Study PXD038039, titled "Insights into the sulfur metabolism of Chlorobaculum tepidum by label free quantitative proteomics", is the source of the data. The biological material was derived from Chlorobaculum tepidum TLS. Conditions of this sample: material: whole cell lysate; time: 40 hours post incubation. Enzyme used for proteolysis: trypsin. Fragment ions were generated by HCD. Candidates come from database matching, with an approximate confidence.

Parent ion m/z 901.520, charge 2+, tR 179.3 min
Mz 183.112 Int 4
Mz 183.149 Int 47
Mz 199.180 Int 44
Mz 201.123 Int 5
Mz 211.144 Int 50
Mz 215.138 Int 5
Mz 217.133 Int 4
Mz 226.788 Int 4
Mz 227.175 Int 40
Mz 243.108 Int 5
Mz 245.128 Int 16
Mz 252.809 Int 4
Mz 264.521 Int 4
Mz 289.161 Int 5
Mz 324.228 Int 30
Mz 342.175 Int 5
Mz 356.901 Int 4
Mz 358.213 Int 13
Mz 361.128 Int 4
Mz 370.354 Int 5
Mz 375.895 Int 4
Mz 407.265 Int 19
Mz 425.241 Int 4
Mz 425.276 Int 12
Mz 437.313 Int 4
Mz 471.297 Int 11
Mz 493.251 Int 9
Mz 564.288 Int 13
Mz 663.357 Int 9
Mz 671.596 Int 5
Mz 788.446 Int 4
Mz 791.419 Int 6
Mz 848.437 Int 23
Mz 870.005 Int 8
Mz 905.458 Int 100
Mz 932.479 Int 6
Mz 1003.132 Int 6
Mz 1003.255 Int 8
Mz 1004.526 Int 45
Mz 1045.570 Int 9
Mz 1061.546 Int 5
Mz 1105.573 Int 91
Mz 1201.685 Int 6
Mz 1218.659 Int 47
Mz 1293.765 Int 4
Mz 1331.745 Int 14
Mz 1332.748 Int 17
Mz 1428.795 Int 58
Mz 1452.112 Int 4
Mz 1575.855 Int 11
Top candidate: IIFPILTVGGQVAGFGGR
Match confidence: 99%
Modified residues: none
Intensity explained: 86%
Cleavages seen: 13 of 17
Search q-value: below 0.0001
Protein match: DNA primase (dnaG, Q8KC38)
Taxon: Chlorobaculum tepidum
Peaks accounted for: y3 289.161 | y5 493.251 | y6 564.288 | y7 663.357 | y8 791.419 | y9 848.437 | y10 905.458 | y11 1004.526 | y12 1105.573 | y13 1218.659 | y14 1331.745 | y15 1428.795 | y16 1575.855 | b2 227.175 | b4 471.297 | a2 199.180 | int(TV-H2O) 183.112 | int(PI-CO) 183.149 | int(TV) 201.123 | int(PI) 211.144 | int(LT) 215.138 | int(FP-CO) 217.133 | int(GGQ) 243.108 | int(FP) 245.128 | int(PIL) 324.228 | int(VGGQ) 342.175 | int(IFP) 358.213 | int(PILT) 425.276 | y14 iso1 1332.748